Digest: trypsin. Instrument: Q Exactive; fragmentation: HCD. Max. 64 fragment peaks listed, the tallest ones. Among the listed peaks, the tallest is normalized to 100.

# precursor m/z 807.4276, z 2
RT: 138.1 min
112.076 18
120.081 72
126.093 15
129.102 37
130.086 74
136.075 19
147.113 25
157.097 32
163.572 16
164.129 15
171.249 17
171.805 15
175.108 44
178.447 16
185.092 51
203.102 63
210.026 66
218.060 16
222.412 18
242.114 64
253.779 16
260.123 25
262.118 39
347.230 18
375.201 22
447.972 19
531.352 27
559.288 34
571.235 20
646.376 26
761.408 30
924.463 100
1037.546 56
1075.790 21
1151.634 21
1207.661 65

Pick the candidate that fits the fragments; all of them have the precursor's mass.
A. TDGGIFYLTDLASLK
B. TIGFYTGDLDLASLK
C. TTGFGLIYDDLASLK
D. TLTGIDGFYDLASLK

Final answer: C, TTGFGLIYDDLASLK. Matched fragment ions of the b and y series: 4 for A, 4 for B, 10 for C and 4 for D.

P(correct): 99%
Identified fragments: imm. F at 120.081, y1-H2O at 129.102, y1-NH3 at 130.086, imm. Y at 136.075, y1 at 147.113, a2 at 175.108, b2-H2O at 185.092, b2 at 203.102, b3-H2O at 242.114, b3 at 260.123, int(GFG) at 262.118, y3 at 347.230, int(GFGL) at 375.201, y5 at 531.352, b6-H2O at 559.288, y6 at 646.376, y7 at 761.408, y8 at 924.463, y9 at 1037.546, y11 at 1207.661